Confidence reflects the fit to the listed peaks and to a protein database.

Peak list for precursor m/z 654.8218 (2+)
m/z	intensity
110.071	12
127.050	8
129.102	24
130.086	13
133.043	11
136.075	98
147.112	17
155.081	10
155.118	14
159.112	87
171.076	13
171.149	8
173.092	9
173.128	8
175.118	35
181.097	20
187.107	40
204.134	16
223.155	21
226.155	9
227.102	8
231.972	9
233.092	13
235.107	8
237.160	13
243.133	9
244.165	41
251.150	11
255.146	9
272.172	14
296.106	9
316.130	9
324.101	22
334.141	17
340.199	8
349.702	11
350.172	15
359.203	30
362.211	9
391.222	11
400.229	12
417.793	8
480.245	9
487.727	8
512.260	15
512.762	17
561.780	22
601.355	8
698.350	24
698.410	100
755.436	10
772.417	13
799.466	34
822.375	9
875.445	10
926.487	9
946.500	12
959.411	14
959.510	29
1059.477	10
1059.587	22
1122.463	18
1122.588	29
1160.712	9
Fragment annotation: 133.04 -> C(cam) immonium, 136.08 -> Y immonium, 159.11 -> a2, 175.12 -> y1, 187.11 -> b2, 340.20 -> internal PNK, 349.70 -> y6++, 350.17 -> b3, 359.20 -> y3, 391.22 -> y7-H2O++, 400.23 -> y7++, 480.25 -> y8++, 561.78 -> y9++
Candidate sequences: {"SVYC[Carbamidomethyl]TPNKPSR": "high, 98%"}
Modifications: carbamidomethylation on C4; Monoisotopic mass: 1307.6292 Da; Precursor error: -0.1 ppm; Intensity explained: 32%; Bond coverage: 6 of 10; Taxon: Homo sapiens

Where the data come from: In terms of species, the sample is from Homo sapiens. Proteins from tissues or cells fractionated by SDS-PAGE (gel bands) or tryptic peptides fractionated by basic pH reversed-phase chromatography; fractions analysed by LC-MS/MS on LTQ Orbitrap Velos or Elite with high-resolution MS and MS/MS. Sample conditions: clinical group: histologically normal; time: adult; material: adrenal gland; extract: SDS-PAGE gel protein fractionation; method: gel fractionation, LTQ Orbitrap Elite; fraction: 03. Fragmented using HCD.